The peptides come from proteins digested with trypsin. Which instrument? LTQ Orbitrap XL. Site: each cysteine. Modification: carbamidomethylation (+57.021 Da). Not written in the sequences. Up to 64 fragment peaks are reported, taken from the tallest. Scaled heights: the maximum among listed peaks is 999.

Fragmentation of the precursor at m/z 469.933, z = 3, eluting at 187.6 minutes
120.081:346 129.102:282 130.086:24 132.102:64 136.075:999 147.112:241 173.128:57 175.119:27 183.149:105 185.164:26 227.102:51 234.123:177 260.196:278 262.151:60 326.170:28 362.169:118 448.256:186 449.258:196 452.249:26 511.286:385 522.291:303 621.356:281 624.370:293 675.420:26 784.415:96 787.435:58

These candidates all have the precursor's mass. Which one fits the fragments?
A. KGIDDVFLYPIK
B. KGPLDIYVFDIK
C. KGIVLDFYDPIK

Selected: B, KGPLDIYVFDIK. b and y ions that find a matching peak: 2 for A, 9 for B and 2 for C.

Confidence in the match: 99%
Ion assignments: y1 (147.112); y2 (260.196); y4 (522.291); y5 (621.356); y6 (784.415); y7++ (449.258); b5 (511.286); b6 (624.370); b7 (787.435); y1-H2O (129.102); y1-NH3 (130.086); internal-PLD (326.170); internal-VFD (362.169); imm. F (120.081); imm. Y (136.075)